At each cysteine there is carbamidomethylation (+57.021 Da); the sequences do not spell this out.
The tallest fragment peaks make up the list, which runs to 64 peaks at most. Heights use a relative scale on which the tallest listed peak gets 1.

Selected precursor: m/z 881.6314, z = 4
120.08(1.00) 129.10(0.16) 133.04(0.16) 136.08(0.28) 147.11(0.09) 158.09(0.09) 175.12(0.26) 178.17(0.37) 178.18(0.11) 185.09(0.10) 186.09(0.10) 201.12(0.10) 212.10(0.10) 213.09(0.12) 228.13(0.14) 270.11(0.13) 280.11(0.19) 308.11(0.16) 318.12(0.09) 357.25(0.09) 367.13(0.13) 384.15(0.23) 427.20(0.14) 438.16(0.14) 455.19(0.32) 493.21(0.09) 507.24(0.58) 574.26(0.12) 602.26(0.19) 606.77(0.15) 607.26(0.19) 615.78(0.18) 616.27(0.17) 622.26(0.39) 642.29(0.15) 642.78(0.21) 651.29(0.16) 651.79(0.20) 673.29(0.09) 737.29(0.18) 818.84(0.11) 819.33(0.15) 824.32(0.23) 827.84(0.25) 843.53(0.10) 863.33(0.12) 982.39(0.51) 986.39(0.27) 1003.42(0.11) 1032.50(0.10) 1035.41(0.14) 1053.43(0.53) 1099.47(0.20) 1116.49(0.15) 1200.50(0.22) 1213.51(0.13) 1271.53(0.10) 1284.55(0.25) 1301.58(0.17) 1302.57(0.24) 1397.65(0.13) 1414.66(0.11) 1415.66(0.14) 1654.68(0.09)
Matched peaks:
120.08	imm(F)
507.24	y4
1053.43	y10
982.39	y9
622.26	y5
455.19	internal-PN[+0.9840]GNA
986.39	b9-NH3
175.12	y1
1284.55	b12-NH3
827.84	y16++
1302.57	b12 13C
384.15	internal-PN[+0.9840]GN
824.32	y7
1200.50	y11
642.78	b12-NH3++
651.79	b12++ 13C
1099.47	b10-NH3
280.11	internal-CF-CO
607.26	b11-NH3++
602.26	internal-PN[+0.9840]GNAF
737.29	y6
615.78	b11++
1301.58	b12
133.04	imm(C(cam))
308.11	internal-CF
651.29	b12++
1116.49	b10
606.77	b11-H2O++
642.29	b12-H2O++
819.33	y16-NH3++
1415.66	b13 13C
228.13	internal-IN
1035.41	y10-H2O
270.11	internal-PN[+0.9840]G
1397.65	b13-NH3
1213.51	b11-NH3
863.33	y8-H2O
213.09	b2-NH3
1414.66	b13
818.84	y16-H2O++
1003.42	b9
212.10	b2-H2O
186.09	internal-NA
1271.53	y12
158.09	y1-NH3
1654.68	y16
318.12	y2-NH3
493.21	b9-H2O++
Sequence: QTFTGHESDINAICFFPN[+0.9840]GNAFATGSDDATCR at M+1
Assignment confidence: 70%
Alternative assignments: none found

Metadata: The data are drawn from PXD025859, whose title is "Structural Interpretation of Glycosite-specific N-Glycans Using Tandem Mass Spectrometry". The sample: organism: Mus musculus; material: brain; treatment: untreated; extract: MAX glycopeptide enrichment. Protein cleavage by trypsin. Fragment spectra were generated by HCD and measured on Orbitrap Fusion Lumos.